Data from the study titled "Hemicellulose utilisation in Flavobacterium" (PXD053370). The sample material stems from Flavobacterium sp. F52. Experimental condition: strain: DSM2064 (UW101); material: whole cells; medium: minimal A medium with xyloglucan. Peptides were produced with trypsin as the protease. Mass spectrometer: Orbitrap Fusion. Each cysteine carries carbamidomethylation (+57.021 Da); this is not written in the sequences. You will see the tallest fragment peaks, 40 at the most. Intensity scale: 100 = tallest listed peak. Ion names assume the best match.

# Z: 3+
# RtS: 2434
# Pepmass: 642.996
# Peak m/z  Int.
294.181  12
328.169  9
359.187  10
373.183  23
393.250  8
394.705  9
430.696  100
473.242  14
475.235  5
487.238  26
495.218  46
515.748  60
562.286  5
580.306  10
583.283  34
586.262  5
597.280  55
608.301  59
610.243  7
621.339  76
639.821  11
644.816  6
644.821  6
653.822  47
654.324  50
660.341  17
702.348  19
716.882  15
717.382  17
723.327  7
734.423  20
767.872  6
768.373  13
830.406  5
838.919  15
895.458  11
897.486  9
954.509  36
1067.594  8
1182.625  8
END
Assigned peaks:
  294.181 y2
  328.169 PMV internal
  373.183 b6^2
  393.250 y3
  430.696 b7^2
  475.235 PMVF internal
  487.238 b8^2
  495.218 b4
  515.748 b9^2
  580.306 a5
  597.280 b10^2
  608.301 b5
  621.339 y5
  644.821 b11-H2O^2
  653.822 b11^2
  654.324 b11^2 M+1
  660.341 y11^2
  702.348 b12^2
  716.882 y12^2
  717.382 y12^2 M+1
  734.423 y6
  767.872 b13^2
  830.406 y14-NH3^2
  838.919 y14^2
  895.458 y15^2
  897.486 y7
  954.509 y8
  1067.594 y9
  1182.625 y10
Likeliest peptide: HIEDLHDLGYIPMVFK
Match probability: 99%
Molecular formula: C90H135N21O24S
Monoisotopic mass: 1925.9710 Da
Explained intensity: 87%
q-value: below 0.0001
Measured neutral mass: 1925.966 Da